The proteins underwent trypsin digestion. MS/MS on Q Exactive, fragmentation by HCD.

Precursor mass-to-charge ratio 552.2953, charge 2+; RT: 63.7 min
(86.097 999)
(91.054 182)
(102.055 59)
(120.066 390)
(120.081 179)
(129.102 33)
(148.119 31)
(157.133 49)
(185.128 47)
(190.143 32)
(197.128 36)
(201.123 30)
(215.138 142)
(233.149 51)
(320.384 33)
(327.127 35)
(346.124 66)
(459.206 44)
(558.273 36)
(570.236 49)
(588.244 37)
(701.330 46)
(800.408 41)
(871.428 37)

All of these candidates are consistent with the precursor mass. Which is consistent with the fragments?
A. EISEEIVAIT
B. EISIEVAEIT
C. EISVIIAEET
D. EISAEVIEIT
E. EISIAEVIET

A - EISEEIVAIT.

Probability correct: 99%
Peak identities:
L/I immonium: 86.10
a1: 102.06
y1: 120.07
int AI-CO: 157.13
int AI: 185.13
int IS: 201.12
a2: 215.14
y2: 233.15
int SEE: 346.12
b4: 459.21
b5-H2O: 570.24
b5: 588.24
b6: 701.33
b7: 800.41
b8: 871.43